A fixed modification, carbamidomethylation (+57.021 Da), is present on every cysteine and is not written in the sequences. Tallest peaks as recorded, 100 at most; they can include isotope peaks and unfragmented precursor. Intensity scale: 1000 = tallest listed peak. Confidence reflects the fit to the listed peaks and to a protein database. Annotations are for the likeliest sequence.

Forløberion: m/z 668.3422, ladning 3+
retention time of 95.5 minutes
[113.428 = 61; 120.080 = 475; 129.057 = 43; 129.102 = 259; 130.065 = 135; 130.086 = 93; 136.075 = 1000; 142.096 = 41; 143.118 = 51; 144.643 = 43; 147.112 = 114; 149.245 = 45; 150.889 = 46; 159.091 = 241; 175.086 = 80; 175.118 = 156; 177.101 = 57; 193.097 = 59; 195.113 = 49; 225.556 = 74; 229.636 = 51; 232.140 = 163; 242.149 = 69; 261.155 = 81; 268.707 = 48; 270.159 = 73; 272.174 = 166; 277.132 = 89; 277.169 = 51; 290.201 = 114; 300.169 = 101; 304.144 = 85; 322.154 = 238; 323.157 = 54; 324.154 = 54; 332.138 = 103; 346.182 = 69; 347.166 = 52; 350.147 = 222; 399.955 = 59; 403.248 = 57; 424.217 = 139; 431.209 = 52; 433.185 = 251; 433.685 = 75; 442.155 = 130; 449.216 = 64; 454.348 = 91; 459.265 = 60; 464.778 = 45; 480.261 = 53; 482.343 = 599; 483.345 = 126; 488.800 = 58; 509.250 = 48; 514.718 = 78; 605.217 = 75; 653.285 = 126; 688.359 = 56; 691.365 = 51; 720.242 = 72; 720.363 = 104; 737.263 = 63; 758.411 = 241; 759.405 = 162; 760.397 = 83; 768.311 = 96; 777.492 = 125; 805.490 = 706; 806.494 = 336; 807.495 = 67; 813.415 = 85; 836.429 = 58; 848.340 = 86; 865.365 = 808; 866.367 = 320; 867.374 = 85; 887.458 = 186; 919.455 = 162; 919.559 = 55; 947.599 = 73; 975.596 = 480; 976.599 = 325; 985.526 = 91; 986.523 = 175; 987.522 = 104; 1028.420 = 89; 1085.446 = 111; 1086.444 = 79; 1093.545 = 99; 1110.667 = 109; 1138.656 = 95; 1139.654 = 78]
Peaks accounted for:
* 147.112 = y1+
* 261.155 = y2+
* 424.217 = y3+
* 653.285 = y5+
* 768.311 = y6+
* 865.365 = y7+
* 433.185 = y7++
* 1028.420 = y8+
* 514.718 = y8++
* 1085.446 = y9+
* 482.343 = b4+
* 290.201 = b5++
* 805.490 = b7+
* 403.248 = b7++
* 975.596 = b9+
* 1138.656 = b10+
* 129.102 = y1-H2O+
* 130.086 = y1-NH3+
* 848.340 = y7-NH3+
* 454.348 = a4+
* 777.492 = a7+
* 947.599 = a9+
* 1110.667 = a10+
* 195.113 = int(PP)
* 324.154 = int(PPE)
* 442.155 = int(PDND)
* 605.217 = int(PDNDY)
* 136.075 = immonium Y
* 433.685 = y7++ 13C
* 483.345 = b4+ 13C
* 806.494 = b7+ 13C
* 807.495 = b7+ 13C2
* 866.367 = y7+ 13C
* 867.374 = y7+ 13C2
* 976.599 = b9+ 13C
* 1086.444 = y9+ 13C
* 1139.654 = b10+ 13C
Best candidate: RIIVPPELGYPDNDYNK 90%
Molecular formula: C91H139N23O28; Precursor mass error: -5.6 ppm; Share of listed intensity explained: 58%; Backbone bonds with an ion: 11 of 16; Order not shown by the fragments: R1-V4, P6-E7, N13-D14

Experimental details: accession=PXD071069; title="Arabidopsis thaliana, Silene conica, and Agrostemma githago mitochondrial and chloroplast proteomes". The study asks how loss of mitochondrial tRNA and ribosomal protein genes has reshaped the mitochondrial translation machinery, by comparing proteomes of purified mitochondria, purified chloroplasts and total leaf tissue across flowering plants with different mitochondrial gene content. Two biological replicates were taken per species and sample type. This subset holds the Arabidopsis thaliana purified chloroplast replicates. The sample: organism: Arabidopsis thaliana; strain: Col-0; material: purified chloroplasts from rosette leaves; time: about 9 weeks after sowing; medium: potting mix, short day (10 h light); extract: PreOmics iST lysis, S-trap tryptic digest. Proteolytic enzyme: trypsin. Spectra were acquired by HCD fragmentation; the instrument was Q Exactive HF.